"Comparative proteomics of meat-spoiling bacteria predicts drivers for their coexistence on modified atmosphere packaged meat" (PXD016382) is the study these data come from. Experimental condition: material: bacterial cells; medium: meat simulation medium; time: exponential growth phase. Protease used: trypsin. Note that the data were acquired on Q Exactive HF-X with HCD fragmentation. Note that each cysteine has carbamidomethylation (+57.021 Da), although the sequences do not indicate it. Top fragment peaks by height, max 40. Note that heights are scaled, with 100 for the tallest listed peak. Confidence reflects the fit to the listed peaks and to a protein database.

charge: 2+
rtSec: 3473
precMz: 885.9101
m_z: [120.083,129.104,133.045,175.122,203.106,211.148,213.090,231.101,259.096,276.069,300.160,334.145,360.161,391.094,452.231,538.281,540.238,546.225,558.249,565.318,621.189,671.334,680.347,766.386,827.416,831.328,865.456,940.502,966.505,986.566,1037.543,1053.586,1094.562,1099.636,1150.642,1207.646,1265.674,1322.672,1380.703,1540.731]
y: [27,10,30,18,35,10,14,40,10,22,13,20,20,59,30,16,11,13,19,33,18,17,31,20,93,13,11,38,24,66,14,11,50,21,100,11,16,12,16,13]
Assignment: TECDDPLIFDIYNR
Estimated confidence: strong
Lower-ranked matches: n/a
Mods: only the fixed ones | Monoisotopic mass: 1769.7931 Da | Intensity explained: 64% | Bonds covered: 11 of 13 | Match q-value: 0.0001 | Observed mass: 1769.806 Da | Order not shown by the fragments: T1-E2, Y12-N13
Interpreted peaks: F immonium 120.083, C(cam) immonium 133.045, y1 175.122, a2 203.106, internal PL 211.148, b2-H2O 213.090, b2 231.101, internal CD 276.069, internal CDD 391.094, y3 452.231, y4 565.318, b5 621.189, y5 680.347, y6 827.416, b7 831.328, y7 940.502, y8 1053.586, y9 1150.642, y10 1265.674, y11 1380.703, y12 1540.731
Likely co-fragmented peptide: ETFADLGATVSDNFGVK (2+), giving y7 766.386, y8 865.456, y9 966.505, y10 1037.543, y11 1094.562, y12 1207.646, y13 1322.672